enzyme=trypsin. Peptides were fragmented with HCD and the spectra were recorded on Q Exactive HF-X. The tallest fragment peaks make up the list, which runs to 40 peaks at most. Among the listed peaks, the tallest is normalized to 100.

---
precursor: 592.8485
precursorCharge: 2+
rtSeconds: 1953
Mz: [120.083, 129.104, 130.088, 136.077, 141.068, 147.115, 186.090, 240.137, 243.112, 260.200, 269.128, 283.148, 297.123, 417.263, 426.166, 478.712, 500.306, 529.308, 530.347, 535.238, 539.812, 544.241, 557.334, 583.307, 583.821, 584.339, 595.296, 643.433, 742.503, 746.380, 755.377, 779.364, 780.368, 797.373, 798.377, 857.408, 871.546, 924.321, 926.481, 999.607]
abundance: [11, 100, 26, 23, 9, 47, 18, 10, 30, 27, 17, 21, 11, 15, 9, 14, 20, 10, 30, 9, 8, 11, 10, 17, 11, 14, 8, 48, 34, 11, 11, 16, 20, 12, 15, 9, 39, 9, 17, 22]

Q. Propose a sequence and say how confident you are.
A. ANGAEVLINRK (confidence 99%)

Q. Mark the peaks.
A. 129.104 (y1-H2O) | 130.088 (y1-NH3) | 147.115 (y1) | 186.090 (b2) | 243.112 (b3) | 297.123 (b4-NH3) | 417.263 (y3) | 426.166 (b5-NH3) | 500.306 (y9²⁺) | 530.347 (y4) | 557.334 (y10²⁺) | 584.339 (p-NH3²⁺) | 643.433 (y5) | 742.503 (y6) | 871.546 (y7) | 999.607 (y9)

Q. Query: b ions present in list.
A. b2 and b3.

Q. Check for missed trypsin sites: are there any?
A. It contains 1, located after R10.

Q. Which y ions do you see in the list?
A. y1, y3, y4, y5, y6, y7, y9 and y10.

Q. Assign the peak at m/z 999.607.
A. The peak at m/z 999.607 is assigned to y9, which represents the last 9 residues (GAEVLINRK), charge 1+.